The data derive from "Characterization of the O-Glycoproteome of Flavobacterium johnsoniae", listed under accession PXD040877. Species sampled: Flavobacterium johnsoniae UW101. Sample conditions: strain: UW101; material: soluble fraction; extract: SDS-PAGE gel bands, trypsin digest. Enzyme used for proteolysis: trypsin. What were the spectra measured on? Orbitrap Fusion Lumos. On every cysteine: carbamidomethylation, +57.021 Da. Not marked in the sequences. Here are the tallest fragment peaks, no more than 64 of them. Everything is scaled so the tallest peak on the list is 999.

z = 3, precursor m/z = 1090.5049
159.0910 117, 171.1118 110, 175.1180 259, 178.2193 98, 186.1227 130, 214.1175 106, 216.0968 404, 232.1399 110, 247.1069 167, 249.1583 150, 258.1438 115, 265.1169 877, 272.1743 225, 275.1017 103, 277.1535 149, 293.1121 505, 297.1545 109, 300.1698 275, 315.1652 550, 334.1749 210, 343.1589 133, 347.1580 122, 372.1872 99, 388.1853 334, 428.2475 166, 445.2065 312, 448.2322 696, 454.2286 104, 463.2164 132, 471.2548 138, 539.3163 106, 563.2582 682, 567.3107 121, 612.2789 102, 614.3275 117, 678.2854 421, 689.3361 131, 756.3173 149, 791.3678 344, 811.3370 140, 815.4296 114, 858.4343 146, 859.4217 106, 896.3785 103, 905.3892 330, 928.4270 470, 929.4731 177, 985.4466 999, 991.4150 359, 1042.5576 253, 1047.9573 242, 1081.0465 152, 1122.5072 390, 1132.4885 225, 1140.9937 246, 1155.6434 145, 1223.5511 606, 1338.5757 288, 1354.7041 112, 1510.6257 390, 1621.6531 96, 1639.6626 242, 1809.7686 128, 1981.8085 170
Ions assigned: 985.4466 y8 | 265.1169 a2 | 448.2322 y3 | 563.2582 y4 | 1223.5511 y10 | 315.1652 internal VTN | 293.1121 b2 | 928.4270 y7 | 678.2854 y5 | 216.0968 internal TN | 1510.6257 y13 | 1122.5072 y9 | 991.4150 y18(2+) | 791.3678 y6 | 388.1853 b3-18 | 905.3892 y16(2+) | 445.2065 b4-18 | 1338.5757 y11 | 300.1698 internal IW | 175.1180 y1 | 1140.9937 y20(2+) | 1639.6626 y14 | 1047.9573 y19(2+) | 272.1743 internal IW-28 | 1132.4885 y20-17(2+) | 334.1749 internal YLG | 1981.8085 y18 | 428.2475 internal TNVI | 249.1583 internal YL-28 | 277.1535 internal YL | 858.4343 b8-18 | 811.3370 y14-18(2+) | 343.1589 internal LGDG | 463.2164 b4 | 186.1227 internal NV-28 | 1809.7686 y16 | 159.0910 imm. W | 258.1438 internal GVT | 171.1118 internal LG | 297.1545 internal VTN-18 | 214.1175 internal NV | 859.4217 b8-17 | 896.3785 y16-18(2+) | 275.1017 b2-18 | 612.2789 y10(2+) | 372.1872 internal GVTN | 1621.6531 y14-18
Peptide candidates:
- EYLGVTNVIWLGDGIEGDDTHGHIDDLCR (high, 99%)
Modified residues: only the fixed ones
Chemical formula: C141H213N39O49S
Calculated mass: 3268.5095 Da
Error: -5.1 ppm
Bond coverage: 18 of 28
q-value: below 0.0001
Protein match: Agmatine deiminase (Fjoh_3413, A5FED9)
Taxon: Flavobacterium johnsoniae
Order not shown by the fragments: E1-Y2, L3-G4, V5-I9, G12-D13, G14-I15, G17-D18, L27-C28
Further peaks fit a co-eluting peptide: EGFSFFNTDPEHTDKVM(ox)DILNNVQLEGR, 3+, precursor 1090.17. Ions: 232.1399 y2 | 815.4296 y7 | 929.4731 y8 | 1042.5576 y9 | 1155.6434 y10